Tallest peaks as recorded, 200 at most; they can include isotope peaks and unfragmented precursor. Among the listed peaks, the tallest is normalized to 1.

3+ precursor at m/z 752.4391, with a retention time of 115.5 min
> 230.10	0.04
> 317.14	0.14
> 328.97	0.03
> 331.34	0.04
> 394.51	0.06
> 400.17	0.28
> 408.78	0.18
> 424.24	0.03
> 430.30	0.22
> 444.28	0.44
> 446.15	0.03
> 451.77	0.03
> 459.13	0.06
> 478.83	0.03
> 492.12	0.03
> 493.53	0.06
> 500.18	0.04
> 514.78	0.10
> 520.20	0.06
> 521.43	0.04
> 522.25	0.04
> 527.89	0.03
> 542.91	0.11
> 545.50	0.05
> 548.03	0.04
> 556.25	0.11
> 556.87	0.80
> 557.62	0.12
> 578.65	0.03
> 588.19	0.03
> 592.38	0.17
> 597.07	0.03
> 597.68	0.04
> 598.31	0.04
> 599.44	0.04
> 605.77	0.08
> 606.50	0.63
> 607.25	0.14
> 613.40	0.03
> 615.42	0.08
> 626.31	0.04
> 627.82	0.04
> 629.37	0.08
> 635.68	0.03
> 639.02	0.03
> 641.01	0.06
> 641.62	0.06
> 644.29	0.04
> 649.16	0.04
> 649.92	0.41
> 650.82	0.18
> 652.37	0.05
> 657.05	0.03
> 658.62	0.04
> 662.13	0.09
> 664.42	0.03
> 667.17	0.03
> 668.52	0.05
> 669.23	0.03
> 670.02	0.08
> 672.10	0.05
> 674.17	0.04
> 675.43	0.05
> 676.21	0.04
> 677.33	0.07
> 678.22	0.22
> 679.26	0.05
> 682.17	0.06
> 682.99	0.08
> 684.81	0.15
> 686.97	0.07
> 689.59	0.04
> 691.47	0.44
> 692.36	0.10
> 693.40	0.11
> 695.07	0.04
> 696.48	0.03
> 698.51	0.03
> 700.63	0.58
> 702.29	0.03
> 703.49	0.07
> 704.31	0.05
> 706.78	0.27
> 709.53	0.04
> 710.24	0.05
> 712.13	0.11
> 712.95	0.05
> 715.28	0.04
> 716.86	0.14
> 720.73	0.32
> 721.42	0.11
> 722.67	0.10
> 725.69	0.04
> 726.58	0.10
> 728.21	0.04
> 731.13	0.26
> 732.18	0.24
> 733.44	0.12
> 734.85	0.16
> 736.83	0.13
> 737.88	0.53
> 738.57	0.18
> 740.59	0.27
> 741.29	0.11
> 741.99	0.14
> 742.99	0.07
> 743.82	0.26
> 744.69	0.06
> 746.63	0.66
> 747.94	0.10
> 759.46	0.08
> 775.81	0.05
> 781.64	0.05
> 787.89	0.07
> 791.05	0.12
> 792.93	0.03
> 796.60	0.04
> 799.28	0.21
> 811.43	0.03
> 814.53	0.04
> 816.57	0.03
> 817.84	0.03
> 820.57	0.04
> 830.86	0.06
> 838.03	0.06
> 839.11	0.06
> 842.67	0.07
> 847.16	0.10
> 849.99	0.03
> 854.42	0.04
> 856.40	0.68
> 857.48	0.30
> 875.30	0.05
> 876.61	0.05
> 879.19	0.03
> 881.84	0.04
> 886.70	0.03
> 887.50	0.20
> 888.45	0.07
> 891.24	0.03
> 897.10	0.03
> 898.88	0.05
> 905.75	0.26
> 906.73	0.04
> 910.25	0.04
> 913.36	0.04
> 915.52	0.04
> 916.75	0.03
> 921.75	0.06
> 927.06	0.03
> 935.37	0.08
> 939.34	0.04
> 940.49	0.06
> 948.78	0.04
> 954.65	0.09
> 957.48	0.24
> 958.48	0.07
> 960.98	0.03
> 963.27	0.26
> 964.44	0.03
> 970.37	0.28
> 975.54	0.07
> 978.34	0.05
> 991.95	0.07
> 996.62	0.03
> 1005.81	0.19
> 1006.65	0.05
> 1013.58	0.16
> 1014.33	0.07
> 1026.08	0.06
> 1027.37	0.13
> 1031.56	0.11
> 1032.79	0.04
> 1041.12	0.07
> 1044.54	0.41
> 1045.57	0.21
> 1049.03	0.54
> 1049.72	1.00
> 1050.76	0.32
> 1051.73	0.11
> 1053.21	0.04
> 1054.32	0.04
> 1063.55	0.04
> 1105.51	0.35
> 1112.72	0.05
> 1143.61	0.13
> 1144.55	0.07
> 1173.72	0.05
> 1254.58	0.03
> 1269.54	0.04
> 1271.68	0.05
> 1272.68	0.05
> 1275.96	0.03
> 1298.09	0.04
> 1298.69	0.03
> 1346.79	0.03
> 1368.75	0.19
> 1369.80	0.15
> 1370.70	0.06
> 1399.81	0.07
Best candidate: [+229.1629]-TQK[+229.1629]APQVSTPTLVEAAR (confidence 99%)
Formula: C93[13C]8H173N25[15N]2O30 | Theoretical neutral mass: 2254.3051 Da | Precursor error: -4.3 ppm | Share of listed intensity explained: 40% | Bonds covered: 12 of 16 | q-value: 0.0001 | Measured neutral mass: 2254.295 Da | Residues the ladder does not order: Q2-K3, T11-V13, A16-R17
Assignments:
y3+	317.14
b3++	408.78
b4++	444.28
y4+	446.15
b6++	556.87
b7++	606.50
b8++	649.92
y13++	684.81
b9-H2O++	691.47
b9++	700.63
y14++	720.73
y7-H2O+	741.29
p-H2O+++	746.63
y7+	759.46
b11++ or b3-NH3+	799.28
b3+	816.57
b12-H2O++	847.16
y8+	856.40
y8+ M+1	857.48
b4+	887.50
b4+ M+1	888.45
b13++	905.75
y9+	957.48
y9+ M+1	958.48
y16++	963.27
b14++	970.37
b15++	1005.81
y10+	1044.54
y10+ M+1	1045.57
b6+	1112.72
y11+	1143.61
y11+ M+1	1144.55
y12+	1271.68
y12+ M+1	1272.68
b8+	1298.69
y13+	1368.75
y13+ M+1	1369.80
b9+	1399.81

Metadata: The sample analysed here came from Rattus norvegicus. The sample: strain: Han Wistar (RjHan:WI); time: 12 weeks on diet; diet: CDAA and CSAA animals mixed in one TMT plex. Peptides were produced with trypsin as the protease. Setup: Orbitrap Fusion Lumos, CID. MS2 resolution: low (0.5 m/z tolerance).